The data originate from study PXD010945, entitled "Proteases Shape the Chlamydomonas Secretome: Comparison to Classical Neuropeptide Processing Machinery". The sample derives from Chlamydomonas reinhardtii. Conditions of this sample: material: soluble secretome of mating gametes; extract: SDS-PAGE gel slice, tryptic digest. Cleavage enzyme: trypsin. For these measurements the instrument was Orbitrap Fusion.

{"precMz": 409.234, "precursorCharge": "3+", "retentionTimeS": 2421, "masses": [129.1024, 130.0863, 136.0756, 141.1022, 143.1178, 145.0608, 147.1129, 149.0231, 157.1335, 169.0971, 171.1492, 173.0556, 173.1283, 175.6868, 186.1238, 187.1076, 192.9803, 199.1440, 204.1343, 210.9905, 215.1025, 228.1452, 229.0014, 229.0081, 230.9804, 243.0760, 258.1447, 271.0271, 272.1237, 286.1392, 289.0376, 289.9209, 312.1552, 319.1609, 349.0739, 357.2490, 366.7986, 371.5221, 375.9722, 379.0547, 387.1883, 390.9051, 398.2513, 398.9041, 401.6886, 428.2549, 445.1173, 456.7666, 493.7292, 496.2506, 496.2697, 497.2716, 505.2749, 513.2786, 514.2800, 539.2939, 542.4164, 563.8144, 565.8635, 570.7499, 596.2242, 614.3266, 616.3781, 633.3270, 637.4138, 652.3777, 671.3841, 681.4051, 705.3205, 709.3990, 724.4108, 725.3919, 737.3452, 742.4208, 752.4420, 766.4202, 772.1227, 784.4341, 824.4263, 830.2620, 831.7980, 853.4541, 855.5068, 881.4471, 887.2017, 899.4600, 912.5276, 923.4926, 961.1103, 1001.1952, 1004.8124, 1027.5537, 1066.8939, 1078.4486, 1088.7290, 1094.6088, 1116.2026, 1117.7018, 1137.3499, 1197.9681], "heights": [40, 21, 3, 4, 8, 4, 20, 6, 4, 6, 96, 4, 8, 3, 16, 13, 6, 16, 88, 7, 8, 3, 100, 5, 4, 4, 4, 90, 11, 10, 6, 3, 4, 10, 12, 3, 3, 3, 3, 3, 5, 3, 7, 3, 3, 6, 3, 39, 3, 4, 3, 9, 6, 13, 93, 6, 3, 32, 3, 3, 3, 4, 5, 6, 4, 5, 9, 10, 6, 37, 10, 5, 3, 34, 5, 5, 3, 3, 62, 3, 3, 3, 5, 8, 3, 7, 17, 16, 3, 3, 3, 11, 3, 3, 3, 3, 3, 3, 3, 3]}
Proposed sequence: VVDGLARPVDGK, very high
Chemical formula: C53H92N16O17; Bonds covered: 10 of 11; Source protein: ATP synthase subunit alpha, chloroplastic (atpA, P26526); Observed mass: 1224.680 Da
Matched peaks:
129.10  y1-H2O
130.09  y1-NH3
145.06  int. DG-CO
147.11  y1
171.15  a2
173.06  int. DG
186.12  y2-H2O
187.11  y2-NH3
199.14  b2
204.13  y2
215.10  int. VD
228.15  int. AR
258.14  y5^2
272.12  int. VDG
286.14  int. DGL
312.16  int. PVD
319.16  y3
398.25  int. GLAR
428.25  y8^2
456.77  y9^2
497.27  y5-H2O
505.27  y10-H2O^2
514.28  y10^2
563.81  y11^2
671.38  y6
724.41  y7-H2O
725.39  y7-NH3
742.42  y7
855.51  y8
912.53  y9
1027.55  y10